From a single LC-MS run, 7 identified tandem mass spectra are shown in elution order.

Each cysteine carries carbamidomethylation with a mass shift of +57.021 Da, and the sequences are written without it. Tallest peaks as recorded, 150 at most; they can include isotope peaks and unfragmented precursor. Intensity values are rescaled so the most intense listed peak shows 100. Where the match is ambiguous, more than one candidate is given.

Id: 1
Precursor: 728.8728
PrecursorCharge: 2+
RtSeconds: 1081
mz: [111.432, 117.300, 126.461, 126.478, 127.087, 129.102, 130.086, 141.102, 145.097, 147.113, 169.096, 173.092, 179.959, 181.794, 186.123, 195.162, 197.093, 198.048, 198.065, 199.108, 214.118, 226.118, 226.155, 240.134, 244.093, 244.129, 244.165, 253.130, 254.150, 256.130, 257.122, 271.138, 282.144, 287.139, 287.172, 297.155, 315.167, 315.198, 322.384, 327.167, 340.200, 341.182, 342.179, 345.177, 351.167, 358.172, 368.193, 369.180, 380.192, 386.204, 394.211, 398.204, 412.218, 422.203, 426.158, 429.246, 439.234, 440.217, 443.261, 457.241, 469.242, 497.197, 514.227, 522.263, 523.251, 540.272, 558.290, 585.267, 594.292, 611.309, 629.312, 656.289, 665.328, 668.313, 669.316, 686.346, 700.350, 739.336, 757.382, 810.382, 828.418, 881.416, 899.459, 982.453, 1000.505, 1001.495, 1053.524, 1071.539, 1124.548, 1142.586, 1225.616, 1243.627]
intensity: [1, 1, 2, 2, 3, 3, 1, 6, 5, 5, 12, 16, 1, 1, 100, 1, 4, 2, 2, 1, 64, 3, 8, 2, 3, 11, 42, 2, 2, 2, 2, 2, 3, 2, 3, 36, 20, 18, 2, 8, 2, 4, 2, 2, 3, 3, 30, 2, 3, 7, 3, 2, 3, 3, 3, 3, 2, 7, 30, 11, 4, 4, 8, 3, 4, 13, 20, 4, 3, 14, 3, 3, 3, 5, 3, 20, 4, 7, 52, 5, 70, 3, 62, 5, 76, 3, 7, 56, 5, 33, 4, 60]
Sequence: NVTAATAAAQDGAAPK (confidence 0.99)
Elemental formula: C60H101N19O23 | Mass error: -0.5 ppm
Labelled peaks: 186.12 -> a2, 1000.51 -> y11, 828.42 -> y9, 214.12 -> b2, 899.46 -> b10, 1243.63 -> y14, 1071.54 -> y12, 757.38 -> y8, 244.17 -> y2, 297.16 -> b3-H2O, 1142.59 -> y13, 443.26 -> y5, 368.19 -> b4-H2O, 558.29 -> b6, 315.17 -> b3, 686.35 -> y7, 173.09 -> TA internal, 611.31 -> b7-H2O, 540.27 -> b6-H2O, 169.10 -> AP internal, 457.24 -> b5, 244.13 -> TAA internal, 226.16 -> y2-H2O, 440.22 -> b5-NH3, 386.20 -> b4, 1053.52 -> y12-H2O, 141.10 -> AP-CO internal, 147.11 -> y1, 145.10 -> TA-CO internal, 1225.62 -> y14-H2O, 197.09 -> b2-NH3, 129.10 -> y1-H2O, 429.25 -> a5, 244.09 -> QD internal, 287.17 -> a3, 226.12 -> TAA-H2O internal, 345.18 -> TAAT internal, 240.13 -> AAP internal, 439.23 -> b5-H2O, 369.18 -> b4-NH3, 342.18 -> AAAQ internal, 271.14 -> AAQ internal, 130.09 -> y1-NH3

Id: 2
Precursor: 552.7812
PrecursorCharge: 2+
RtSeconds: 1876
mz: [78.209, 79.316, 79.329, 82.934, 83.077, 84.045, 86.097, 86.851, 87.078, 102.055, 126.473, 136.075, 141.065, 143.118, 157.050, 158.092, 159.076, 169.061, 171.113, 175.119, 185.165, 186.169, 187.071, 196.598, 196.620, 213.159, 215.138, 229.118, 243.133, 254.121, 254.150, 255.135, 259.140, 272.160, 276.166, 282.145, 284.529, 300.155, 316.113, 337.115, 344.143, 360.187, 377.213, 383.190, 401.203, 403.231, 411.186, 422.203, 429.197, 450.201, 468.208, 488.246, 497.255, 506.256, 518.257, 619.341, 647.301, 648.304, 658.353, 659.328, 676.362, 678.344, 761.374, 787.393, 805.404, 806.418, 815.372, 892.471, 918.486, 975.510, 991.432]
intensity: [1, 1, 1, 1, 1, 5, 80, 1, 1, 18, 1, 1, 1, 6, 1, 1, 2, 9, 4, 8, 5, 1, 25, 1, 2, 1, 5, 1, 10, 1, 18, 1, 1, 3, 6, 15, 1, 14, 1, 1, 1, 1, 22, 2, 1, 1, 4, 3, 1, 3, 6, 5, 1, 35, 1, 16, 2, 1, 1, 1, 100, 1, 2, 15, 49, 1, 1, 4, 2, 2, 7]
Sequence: EGLEGLETTR (confidence 0.99)
Elemental formula: C45H77N13O19 | Mass error: +1.8 ppm
Labelled peaks: 676.36 -> y6, 86.10 -> imm L/I, 805.40 -> y7, 506.26 -> y4, 187.07 -> b2, 377.21 -> y3, 102.06 -> a1, 619.34 -> y5, 787.39 -> y7-H2O, 282.15 -> b3-H2O, 300.16 -> b3, 243.13 -> LE internal, 169.06 -> b2-H2O, 175.12 -> y1, 468.21 -> b5-H2O, 276.17 -> y2, 143.12 -> GL-CO internal, 488.25 -> y4-H2O, 84.05 -> imm E-H2O, 215.14 -> LE-CO internal, 171.11 -> GL internal, 411.19 -> b4-H2O, 272.16 -> a3, 159.08 -> a2, 918.49 -> y8, 975.51 -> y9, 429.20 -> b4, 259.14 -> y2-NH3, 658.35 -> y6-H2O, 360.19 -> y3-NH3, 158.09 -> y1-NH3, 401.20 -> a4

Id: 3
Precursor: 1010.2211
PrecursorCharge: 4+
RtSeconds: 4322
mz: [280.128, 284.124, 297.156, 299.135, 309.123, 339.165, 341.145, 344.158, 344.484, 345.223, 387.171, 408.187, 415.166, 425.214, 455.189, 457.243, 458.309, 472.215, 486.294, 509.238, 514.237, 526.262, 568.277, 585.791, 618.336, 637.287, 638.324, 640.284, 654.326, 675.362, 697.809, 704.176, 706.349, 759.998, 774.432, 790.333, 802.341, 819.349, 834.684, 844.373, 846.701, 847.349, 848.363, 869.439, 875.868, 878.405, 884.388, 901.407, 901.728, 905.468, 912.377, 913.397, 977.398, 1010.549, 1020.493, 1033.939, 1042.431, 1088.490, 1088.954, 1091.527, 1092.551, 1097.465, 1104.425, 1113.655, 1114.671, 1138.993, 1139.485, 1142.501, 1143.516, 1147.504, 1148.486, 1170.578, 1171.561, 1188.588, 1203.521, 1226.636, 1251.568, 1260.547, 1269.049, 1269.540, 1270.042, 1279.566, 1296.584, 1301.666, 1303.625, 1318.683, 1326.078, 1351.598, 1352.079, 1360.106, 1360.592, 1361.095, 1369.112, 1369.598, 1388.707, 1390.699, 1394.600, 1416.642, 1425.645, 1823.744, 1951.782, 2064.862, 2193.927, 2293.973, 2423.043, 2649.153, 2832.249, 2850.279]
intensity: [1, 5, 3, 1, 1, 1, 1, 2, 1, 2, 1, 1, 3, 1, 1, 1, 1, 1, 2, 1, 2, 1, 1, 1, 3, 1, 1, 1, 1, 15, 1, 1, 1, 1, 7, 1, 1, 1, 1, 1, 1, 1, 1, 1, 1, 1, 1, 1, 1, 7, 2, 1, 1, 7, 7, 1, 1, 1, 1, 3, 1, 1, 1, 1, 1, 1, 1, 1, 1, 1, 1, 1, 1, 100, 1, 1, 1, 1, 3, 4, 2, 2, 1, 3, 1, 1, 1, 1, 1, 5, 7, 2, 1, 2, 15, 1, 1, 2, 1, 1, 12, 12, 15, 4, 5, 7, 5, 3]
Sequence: SDSDAASRGPPTHDENGEEIQTQNISIPADMVGCIIGR (confidence 0.99)
Elemental formula: C164H265N51O64S2 | Mass error: +1.5 ppm
Labelled peaks: 1188.59 -> y11, 675.36 -> y6, 2193.93 -> b21, 1388.71 -> y13, 774.43 -> y7, 905.47 -> y8, 1020.49 -> y9, 1360.11 -> b26-H2O++, 284.12 -> PAD internal, 2423.04 -> b23, 2832.25 -> b27-H2O, 1269.54 -> b24++ 13C, 1301.67 -> y12, 2850.28 -> b27, 1091.53 -> y10, 1269.05 -> b24++, 415.17 -> PADM internal, 618.34 -> y5, 345.22 -> y3, 514.24 -> PADMV internal, 912.38 -> b18++, 344.16 -> TQN internal, 1279.57 -> b13, 1416.64 -> b27-H2O++, 1270.04 -> b24++ 13C2, 1394.60 -> b14, 1369.11 -> b26++, 790.33 -> b8, 1138.99 -> b22-H2O++, 1142.50 -> b12, 1203.52 -> b23-NH3++, 847.35 -> b9, 1260.55 -> b24-NH3++, 1171.56 -> y11-NH3, 1097.47 -> b21++, 458.31 -> y4, 1139.49 -> b22-H2O++ 13C, 1088.95 -> b21-NH3++, 697.81 -> b14++, 457.24 -> TQNI internal, 819.35 -> b16++, 472.22 -> QTQN internal, 1170.58 -> y11-H2O, 1823.74 -> b18, 1251.57 -> a13, 585.79 -> y11-H2O++, 640.28 -> b13++, 1425.65 -> b27++

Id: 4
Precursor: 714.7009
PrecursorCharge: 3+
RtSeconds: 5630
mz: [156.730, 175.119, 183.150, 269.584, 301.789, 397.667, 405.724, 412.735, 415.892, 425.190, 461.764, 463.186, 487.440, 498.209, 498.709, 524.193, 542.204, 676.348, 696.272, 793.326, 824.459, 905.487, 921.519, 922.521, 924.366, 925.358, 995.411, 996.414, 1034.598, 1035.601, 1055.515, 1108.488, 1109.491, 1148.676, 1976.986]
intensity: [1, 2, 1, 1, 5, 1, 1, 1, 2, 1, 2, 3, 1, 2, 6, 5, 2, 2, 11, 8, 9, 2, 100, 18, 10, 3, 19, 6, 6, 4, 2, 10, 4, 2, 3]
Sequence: DHGMTPGPMALLPPIYLYR (confidence 0.99)
Elemental formula: C99H152N24O25S2 | Mass error: +0.3 ppm
Labelled peaks: 921.52 -> y7, 995.41 -> b10, 922.52 -> y7 13C, 696.27 -> b7, 1108.49 -> b11, 924.37 -> b9, 824.46 -> y6, 793.33 -> b8, 996.41 -> b10 13C, 1034.60 -> y8, 524.19 -> b5-H2O, 1109.49 -> b11 13C, 1035.60 -> y8 13C, 498.21 -> b10++, 542.20 -> b5, 175.12 -> y1, 412.74 -> y6++

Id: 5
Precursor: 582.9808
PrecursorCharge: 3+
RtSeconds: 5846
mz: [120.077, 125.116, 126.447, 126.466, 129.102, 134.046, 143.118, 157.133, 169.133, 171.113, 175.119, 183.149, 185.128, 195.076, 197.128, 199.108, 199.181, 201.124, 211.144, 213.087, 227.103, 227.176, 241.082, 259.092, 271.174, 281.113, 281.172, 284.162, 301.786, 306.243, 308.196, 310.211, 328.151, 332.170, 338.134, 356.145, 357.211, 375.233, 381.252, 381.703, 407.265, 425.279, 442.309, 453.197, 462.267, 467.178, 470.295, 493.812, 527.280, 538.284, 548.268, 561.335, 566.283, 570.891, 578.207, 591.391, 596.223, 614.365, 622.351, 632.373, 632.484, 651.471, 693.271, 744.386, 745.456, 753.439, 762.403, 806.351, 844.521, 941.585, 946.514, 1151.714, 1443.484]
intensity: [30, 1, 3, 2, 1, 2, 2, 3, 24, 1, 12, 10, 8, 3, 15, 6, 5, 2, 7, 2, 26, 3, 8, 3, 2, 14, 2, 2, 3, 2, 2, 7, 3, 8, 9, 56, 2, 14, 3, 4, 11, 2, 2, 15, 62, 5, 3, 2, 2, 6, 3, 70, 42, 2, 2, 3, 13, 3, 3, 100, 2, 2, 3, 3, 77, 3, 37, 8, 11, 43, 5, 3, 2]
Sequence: (pyro)-QEPEEPLPVLAVSSIR (confidence 0.99)
Elemental formula: C78H127N19O26 | Mass error: +0.3 ppm
Labelled peaks: 632.37 -> y6, 745.46 -> y7, 561.34 -> y5, 462.27 -> y4, 356.15 -> EPE internal, 941.59 -> y9, 566.28 -> PEEPL internal, 227.10 -> EP internal, 169.13 -> PV-CO internal, 453.20 -> PEEP internal, 197.13 -> PV internal, 375.23 -> y3, 596.22 -> b5, 175.12 -> y1, 407.27 -> PLPV internal, 844.52 -> y8, 183.15 -> PL-CO internal, 338.13 -> b3, 806.35 -> b7, 185.13 -> LA internal, 241.08 -> b2, 310.21 -> LPV internal, 211.14 -> PL internal, 199.11 -> EP-CO internal, 467.18 -> b4, 614.37 -> y6-H2O, 381.25 -> PVLA internal, 1151.71 -> y11, 693.27 -> b6, 157.13 -> LA-CO internal, 591.39 -> PLPVLA internal, 259.09 -> EE internal, 143.12 -> AV-CO internal, 308.20 -> PLP internal, 271.17 -> y2-NH3, 578.21 -> b5-H2O, 201.12 -> SI internal, 213.09 -> a2, 281.17 -> y5++, 171.11 -> AV internal

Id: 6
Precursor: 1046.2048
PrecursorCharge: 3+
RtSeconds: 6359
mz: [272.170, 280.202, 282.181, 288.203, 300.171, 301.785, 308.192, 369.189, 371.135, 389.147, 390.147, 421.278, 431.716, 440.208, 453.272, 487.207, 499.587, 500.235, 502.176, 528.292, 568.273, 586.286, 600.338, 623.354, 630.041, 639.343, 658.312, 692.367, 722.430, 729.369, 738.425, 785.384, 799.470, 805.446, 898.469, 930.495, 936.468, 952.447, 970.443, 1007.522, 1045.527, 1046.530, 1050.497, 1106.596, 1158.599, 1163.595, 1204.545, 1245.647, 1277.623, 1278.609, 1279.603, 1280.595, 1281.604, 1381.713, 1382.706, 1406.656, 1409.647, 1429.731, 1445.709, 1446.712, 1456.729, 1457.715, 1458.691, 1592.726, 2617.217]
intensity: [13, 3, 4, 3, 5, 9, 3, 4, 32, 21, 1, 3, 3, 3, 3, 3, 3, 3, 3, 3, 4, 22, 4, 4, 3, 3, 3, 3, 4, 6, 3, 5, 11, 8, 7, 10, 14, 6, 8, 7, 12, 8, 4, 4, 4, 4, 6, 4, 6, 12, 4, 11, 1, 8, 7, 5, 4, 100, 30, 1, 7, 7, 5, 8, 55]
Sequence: VTADAQPASEPPILM(ox)AVPSSLDMPTLAEIR (confidence 0.90)
Elemental formula: C136H226N34O46S2 | Mass error: +3.0 ppm
Labelled peaks: 1429.73 -> y13, 586.29 -> b6, 799.47 -> y7, 930.50 -> y8, 970.44 -> b10, 952.45 -> b10-H2O, 1277.62 -> b13, 568.27 -> b6-H2O, 1158.60 -> y10, 1245.65 -> y11, 288.20 -> y2, 440.21 -> b5-H2O, 421.28 -> PPIL internal, 500.24 -> PSSLD internal
Likely interfering peptide: DSWMPIIEFLDDQHESYMLQEQQPR (3+, m/z 1045.81): 272.17 -> y2, 389.15 -> b3, 785.38 -> y6, 898.47 -> y7, 1279.60 -> y10

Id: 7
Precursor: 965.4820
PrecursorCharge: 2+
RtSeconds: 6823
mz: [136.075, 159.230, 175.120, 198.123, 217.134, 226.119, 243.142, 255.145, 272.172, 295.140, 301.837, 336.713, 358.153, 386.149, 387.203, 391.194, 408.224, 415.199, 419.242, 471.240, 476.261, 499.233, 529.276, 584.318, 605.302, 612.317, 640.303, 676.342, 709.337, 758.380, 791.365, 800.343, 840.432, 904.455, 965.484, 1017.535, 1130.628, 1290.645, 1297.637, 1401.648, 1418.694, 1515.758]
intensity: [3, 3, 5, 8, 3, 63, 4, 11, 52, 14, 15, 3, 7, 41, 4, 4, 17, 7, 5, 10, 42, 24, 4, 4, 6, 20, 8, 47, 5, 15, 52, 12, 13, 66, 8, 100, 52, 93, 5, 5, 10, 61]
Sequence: (pyro)-QGVFPQCIILDAEGFPR (confidence 0.99)
Elemental formula: C88H132N22O25S | Mass error: +2.1 ppm
Labelled peaks: 1017.54 -> y9, 1290.65 -> y11, 904.46 -> y8, 226.12 -> PQ internal, 1515.76 -> y13, 1130.63 -> y10, 791.37 -> y7, 272.17 -> y2, 676.34 -> y6, 476.26 -> y4, 386.15 -> PQC internal, 499.23 -> PQCI internal, 612.32 -> a6, 758.38 -> y13++, 800.34 -> b7, 255.15 -> y2-NH3, 1418.69 -> y12, 640.30 -> b6, 965.48 -> p++, 198.12 -> PQ-CO internal, 415.20 -> b4, 605.30 -> y5, 419.24 -> y3, 175.12 -> y1, 387.20 -> a4

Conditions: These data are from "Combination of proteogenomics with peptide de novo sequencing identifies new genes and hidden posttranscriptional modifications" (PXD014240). Sample origin: Sordaria macrospora. Sample details: strain: R19027 (wild type); genotype: wild type; genome: PRJNA391581; material: mycelium; time: 7 days; medium: BMM liquid medium; method: trypsin digestion, pH 8. The digesting enzyme was trypsin.